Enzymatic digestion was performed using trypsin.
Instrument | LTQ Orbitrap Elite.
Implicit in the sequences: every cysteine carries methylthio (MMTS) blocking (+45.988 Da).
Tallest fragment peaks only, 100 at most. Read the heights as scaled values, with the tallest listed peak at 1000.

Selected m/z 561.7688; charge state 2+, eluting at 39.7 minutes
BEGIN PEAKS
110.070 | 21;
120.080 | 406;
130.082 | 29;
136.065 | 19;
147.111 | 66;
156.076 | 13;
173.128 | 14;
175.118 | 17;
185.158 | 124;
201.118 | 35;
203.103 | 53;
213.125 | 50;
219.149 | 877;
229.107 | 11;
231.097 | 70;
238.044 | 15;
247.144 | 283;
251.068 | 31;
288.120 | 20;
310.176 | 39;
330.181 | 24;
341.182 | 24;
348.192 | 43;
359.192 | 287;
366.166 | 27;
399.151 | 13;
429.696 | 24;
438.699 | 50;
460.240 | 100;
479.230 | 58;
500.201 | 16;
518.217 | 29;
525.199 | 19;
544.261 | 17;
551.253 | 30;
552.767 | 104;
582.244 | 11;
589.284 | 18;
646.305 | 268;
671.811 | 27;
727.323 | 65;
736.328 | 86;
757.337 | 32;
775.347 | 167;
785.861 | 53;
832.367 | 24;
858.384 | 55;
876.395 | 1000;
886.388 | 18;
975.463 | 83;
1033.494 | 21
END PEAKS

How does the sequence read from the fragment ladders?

In neutral form, the 2+ precursor at m/z 561.7688 has a mass of 1121.523 Da.

y series | from C-terminus | start H2O + H+ (19.018):
y1 147.111: +128.093 = K
y3 359.192: +212.081 = a gap consistent with D + P
y4 460.240: +101.048 = T
y5 589.284: +129.044 = E
y6 646.305: +57.021 = G
y7 775.347: +129.042 = E
y8 876.395: +101.048 = T
y9 975.463: +99.068 = V
Spacing between the final y ion and MH+: 147.07 = F

b ladder, starting at 1.007 for a proton, read from the N-terminus:
b2 247.144: +246.137 = a gap consistent with F + V
b3 348.192: +101.048 = T

Sequence with mass gaps: FVTEGET[gap 212.081]K.

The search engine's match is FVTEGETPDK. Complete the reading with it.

- PD: calculated 212.080, observed 212.081
Peptide mass: 1121.524 Da (calculated).

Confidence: 99%
Assigned peaks:
147.111,y1
359.192,y3
460.240,y4
589.284,y5
646.305,y6
775.347,y7
876.395,y8
438.699,y8²⁺
975.463,y9
247.144,b2
348.192,b3
341.182,y3-H2O
757.337,y7-H2O
858.384,y8-H2O
429.696,y8-H2O²⁺
479.230,y9-H2O²⁺
330.181,b3-H2O
219.149,a2
552.767,p-H2O²⁺
203.103,int. TE-CO
231.097,int. TE
288.120,int. TEG
120.080,imm F